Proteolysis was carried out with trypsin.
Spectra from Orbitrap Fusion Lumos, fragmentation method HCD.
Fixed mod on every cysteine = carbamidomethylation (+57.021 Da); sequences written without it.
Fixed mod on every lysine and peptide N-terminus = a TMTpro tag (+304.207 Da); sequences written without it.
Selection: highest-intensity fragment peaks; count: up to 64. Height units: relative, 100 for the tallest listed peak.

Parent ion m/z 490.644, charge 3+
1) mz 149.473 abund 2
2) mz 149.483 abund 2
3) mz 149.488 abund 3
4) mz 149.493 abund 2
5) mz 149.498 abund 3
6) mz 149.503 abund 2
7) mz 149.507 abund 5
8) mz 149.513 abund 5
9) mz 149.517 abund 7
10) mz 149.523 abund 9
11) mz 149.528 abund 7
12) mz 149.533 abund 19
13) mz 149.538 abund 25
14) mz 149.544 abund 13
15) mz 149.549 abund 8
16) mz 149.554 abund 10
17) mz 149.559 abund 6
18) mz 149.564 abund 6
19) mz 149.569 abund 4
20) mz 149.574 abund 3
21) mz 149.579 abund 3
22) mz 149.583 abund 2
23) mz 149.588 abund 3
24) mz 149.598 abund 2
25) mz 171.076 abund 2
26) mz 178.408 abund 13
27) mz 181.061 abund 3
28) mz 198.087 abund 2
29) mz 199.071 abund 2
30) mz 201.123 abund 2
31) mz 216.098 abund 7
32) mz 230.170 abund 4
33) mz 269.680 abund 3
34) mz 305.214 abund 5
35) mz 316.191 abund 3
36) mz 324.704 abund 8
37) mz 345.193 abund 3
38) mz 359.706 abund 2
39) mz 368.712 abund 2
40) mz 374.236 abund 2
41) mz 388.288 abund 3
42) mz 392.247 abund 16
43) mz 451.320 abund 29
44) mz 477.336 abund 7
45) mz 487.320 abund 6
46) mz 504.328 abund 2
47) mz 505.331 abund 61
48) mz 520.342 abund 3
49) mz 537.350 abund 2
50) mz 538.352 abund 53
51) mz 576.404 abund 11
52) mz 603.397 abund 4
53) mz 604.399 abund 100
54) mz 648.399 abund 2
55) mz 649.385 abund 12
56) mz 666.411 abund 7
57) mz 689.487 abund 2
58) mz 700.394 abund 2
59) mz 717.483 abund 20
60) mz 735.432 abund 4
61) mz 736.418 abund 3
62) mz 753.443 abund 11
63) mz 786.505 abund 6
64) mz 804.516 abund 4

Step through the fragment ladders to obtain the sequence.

Since the precursor at m/z 490.644 has charge 3+, its neutral mass is 1468.910 Da.

For the y series, read from the C-terminus and start from water plus a proton (19.018):
y1 451.320: +432.302 = K(+304.21)
y2 538.352: +87.032 = S
y3 666.411: +128.059 = Q
y4 753.443: +87.032 = S
From the last y ion to the whole peptide (MH+): 716.47 = a gap of unknown composition

b ladder (N-terminus first), start = proton (1.007):
b1 392.247: +391.240 = S with the terminal +304.21
b2 505.331: +113.084 = L/I
b3 604.399: +99.068 = V
b4 717.483: +113.084 = L/I
b5 804.516: +87.033 = S
MH+ less water exceeds the last b ion by 647.39, corresponding to a gap of unknown composition

So the match is SLVLSQSK, and its mass works out to 1468.911 Da. The mass differences alone cannot distinguish L from I.

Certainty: 99%
Marked peaks:
int SQ-H2O	198.087
int LS	201.123
int SQ	216.098
y2++	269.680
tag ion	305.214
y3-H2O++	324.704
y4-NH3++	368.712
b1+	392.247
y1+	451.320
a2+	477.336
b2-H2O+	487.320
b2+	505.331
y2-H2O+	520.342
y2+	538.352
a3+	576.404
b3+	604.399
y3-H2O+	648.399
y3-NH3+	649.385
y3+	666.411
a4+	689.487
b4+	717.483
y4-H2O+	735.432
y4-NH3+	736.418
y4+	753.443
b5-H2O+	786.505
b5+	804.516